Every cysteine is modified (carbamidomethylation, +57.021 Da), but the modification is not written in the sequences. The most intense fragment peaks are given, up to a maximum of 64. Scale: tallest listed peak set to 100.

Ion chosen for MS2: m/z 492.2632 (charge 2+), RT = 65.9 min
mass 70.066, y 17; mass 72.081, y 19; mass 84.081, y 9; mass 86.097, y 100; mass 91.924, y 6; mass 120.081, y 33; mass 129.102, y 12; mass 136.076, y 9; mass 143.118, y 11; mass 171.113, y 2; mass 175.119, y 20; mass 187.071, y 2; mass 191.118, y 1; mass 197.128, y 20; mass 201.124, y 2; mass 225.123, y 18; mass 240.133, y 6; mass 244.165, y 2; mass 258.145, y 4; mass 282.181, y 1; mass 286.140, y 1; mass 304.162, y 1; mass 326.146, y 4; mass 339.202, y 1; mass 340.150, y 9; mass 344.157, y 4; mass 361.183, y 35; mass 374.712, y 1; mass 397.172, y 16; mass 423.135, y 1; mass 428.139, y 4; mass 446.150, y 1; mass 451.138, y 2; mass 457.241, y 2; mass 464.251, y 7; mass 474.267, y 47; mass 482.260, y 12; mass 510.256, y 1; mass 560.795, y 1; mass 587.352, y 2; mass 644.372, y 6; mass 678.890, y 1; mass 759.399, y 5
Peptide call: (pyro)-QLDGILGER, high, 99%
Chemical formula: C42H70N12O15
Calculated mass: 982.5084 Da
Precursor error: +3.5 ppm
Measured neutral mass: 982.512 Da
Stretches of unproven order: Q1-L2
Peak labels: immonium L/I at 86.097, y4 at 474.267, y3 at 361.183, a2 at 197.128, y1 at 175.119, b2 at 225.123, b4 at 397.172, a5 at 482.260, internal-GI-CO at 143.118, b3 at 340.150, y6 at 644.372, y7 at 759.399, y3-NH3 at 344.157, internal-GI at 171.113, internal-GE at 187.071, y5 at 587.352, y4-NH3 at 457.241, b5 at 510.256, internal-LDG at 286.140, y2 at 304.162

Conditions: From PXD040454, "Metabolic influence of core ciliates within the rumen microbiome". Sampled organism(s): Capra hircus. Recorded for this sample: material: rumen fluid. Proteolysis: trypsin. The instrument was Q Exactive HF.